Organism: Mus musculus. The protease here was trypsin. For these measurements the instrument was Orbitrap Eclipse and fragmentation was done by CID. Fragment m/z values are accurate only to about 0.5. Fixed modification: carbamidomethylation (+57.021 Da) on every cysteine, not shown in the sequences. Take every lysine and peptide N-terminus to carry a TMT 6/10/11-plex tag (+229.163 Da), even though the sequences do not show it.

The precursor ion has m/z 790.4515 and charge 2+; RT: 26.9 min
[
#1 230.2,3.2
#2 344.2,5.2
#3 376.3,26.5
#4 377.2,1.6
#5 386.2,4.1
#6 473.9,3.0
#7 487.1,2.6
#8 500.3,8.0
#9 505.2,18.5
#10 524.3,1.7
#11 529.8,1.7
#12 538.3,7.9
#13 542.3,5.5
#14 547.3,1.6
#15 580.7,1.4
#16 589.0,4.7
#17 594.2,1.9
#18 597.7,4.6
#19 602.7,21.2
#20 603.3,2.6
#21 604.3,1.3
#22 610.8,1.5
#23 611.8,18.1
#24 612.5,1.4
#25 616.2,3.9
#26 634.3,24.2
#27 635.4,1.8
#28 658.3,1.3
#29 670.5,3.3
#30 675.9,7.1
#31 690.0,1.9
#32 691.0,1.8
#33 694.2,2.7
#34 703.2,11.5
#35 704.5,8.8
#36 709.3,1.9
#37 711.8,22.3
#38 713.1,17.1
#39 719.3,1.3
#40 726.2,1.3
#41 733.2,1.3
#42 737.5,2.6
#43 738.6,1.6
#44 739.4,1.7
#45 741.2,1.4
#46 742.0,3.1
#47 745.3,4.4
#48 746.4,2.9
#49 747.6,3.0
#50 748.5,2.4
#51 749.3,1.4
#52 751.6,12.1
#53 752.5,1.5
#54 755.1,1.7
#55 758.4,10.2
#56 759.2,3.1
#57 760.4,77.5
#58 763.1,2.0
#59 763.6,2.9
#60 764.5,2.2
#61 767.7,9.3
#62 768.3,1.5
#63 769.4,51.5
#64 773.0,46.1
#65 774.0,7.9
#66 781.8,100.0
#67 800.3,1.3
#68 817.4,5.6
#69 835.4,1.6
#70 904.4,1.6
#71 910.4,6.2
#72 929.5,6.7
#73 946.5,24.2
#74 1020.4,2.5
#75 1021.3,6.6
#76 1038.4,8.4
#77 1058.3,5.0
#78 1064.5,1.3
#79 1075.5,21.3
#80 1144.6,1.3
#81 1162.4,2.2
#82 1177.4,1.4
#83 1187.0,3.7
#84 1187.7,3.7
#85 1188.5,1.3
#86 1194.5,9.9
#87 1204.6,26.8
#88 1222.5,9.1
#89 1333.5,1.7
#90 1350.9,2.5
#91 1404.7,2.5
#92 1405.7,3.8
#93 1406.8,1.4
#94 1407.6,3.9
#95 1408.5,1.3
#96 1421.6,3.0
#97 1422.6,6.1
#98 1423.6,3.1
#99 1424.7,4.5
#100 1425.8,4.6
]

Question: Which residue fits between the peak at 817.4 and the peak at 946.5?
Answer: A residue mass of 129.0, that of glutamate (E), matches the observed gap of 129.1.

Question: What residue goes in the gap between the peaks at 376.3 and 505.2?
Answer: The residue mass of glutamate (E) is 129.0, which matches the gap of 128.9.

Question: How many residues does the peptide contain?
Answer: The peptide has 8 residues.

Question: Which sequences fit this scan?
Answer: RRQFEEEK
Probability: 99%

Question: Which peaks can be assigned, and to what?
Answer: y1 at 376.3, y1 iso1 at 377.2, b1 at 386.2, y2 at 505.2, b2 at 542.3, y7^2 at 597.7, b7^2 at 602.7, y3-H2O at 616.2, y3 at 634.3, y3 iso1 at 635.4, b3 at 670.5, y4-H2O at 745.3, precursor-H2O^2 at 781.8, b4 at 817.4, y5 at 910.4, b5-NH3 at 929.5, b5 at 946.5, y6 at 1038.4, b6 at 1075.5, b7-NH3 at 1187.7, y7 at 1194.5, b7 at 1204.6